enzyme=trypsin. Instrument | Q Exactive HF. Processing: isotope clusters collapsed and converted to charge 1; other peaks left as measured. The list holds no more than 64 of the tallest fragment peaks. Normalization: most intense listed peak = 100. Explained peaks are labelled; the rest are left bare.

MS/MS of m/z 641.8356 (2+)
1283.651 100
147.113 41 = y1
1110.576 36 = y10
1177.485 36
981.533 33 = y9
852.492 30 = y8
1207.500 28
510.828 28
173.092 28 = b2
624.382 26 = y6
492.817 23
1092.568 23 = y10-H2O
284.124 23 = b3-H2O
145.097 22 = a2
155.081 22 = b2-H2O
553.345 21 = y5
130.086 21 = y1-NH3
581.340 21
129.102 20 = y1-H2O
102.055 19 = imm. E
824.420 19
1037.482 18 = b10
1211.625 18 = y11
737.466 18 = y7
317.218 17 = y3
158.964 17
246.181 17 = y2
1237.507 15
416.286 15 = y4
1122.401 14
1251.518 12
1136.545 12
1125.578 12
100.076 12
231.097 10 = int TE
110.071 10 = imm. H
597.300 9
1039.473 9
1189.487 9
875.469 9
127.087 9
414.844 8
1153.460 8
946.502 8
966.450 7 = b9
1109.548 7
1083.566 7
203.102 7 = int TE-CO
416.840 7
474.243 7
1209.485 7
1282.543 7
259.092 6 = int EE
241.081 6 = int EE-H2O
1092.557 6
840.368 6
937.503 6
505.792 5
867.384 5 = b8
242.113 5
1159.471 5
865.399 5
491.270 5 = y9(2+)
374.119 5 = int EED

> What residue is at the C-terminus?
Lysine (K).

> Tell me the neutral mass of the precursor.
From (m/z − 1.00728) × 2 we get 1281.657 Da.

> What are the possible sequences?
ATEEDLAHVAVK
Estimated probability: 0.99

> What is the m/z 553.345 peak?
The identity of the m/z 553.345 peak is y5: the last 5 residues (HVAVK), charge 1+.

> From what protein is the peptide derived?
Acetoacetyl-CoA thiolase (NVIE_020330, A0A060HM92), residues 159 to 170.